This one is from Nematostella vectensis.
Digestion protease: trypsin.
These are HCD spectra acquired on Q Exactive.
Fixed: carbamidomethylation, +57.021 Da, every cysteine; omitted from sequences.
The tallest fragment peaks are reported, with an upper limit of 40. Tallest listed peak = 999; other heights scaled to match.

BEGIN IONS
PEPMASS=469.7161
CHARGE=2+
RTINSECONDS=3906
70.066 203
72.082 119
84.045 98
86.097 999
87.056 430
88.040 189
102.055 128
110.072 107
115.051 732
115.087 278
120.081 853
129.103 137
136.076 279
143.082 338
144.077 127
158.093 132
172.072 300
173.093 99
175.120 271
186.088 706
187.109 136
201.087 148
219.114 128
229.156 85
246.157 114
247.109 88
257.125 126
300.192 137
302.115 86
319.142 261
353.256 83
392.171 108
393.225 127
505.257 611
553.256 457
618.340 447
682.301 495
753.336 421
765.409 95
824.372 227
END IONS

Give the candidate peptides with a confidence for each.
[+43.0058]-AAAECFAR
Estimated confidence: 0.90

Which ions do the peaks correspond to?
| m/z | ion |
|---|---|
| 175.120 | y1 |
| 246.157 | y2 |
| 393.225 | y3 |
| 553.256 | y4 |
| 682.301 | y5 |
| 753.336 | y6 |
| 824.372 | y7 |
| 115.051 | b1 |
| 186.088 | b2 |
| 257.125 | b3 |
| 87.056 | a1 |
| 158.093 | a2 |
| 115.087 | int. AA-CO |
| 143.082 | int. AA |
| 173.093 | int. AE-CO |
| 201.087 | int. AE |
| 219.114 | int. FA |
| 84.045 | E-H2O immonium |
| 102.055 | E immonium |
| 120.081 | F immonium |

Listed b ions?
b1, b2 and b3.

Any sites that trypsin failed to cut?
No missed cleavages.